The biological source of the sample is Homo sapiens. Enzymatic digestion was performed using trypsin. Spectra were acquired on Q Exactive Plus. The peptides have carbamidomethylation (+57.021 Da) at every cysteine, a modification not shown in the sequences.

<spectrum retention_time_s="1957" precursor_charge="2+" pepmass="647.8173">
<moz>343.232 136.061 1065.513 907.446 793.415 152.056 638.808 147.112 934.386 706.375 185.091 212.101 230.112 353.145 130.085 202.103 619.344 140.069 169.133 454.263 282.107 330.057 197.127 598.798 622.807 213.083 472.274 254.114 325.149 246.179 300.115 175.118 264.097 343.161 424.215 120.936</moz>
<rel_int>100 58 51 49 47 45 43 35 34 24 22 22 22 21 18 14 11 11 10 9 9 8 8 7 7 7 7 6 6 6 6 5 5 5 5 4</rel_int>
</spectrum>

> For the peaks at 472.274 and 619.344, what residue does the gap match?
Delta = 147.070; match: phenylalanine (F) (residue mass 147.068).

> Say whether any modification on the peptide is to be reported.
No, there is none to report.

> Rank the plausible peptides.
QTSANSSFEPVK (0.99)

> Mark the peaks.
m/z 343.232: y3
m/z 1065.513: y10
m/z 907.446: y8
m/z 638.808: parent-H2O^2
m/z 147.112: y1
m/z 934.386: b9-H2O
m/z 706.375: y6
m/z 212.101: b2-H2O
m/z 230.112: b2
m/z 130.085: y1-NH3
m/z 619.344: y5
m/z 169.133: int PV-CO
m/z 454.263: y4-H2O
m/z 197.127: int PV
m/z 213.083: b2-NH3
m/z 472.274: y4
m/z 246.179: y2
m/z 300.115: b3-NH3

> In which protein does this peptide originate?
Protein transport protein Sec16A (SEC16A, O15027), residues 604 to 615.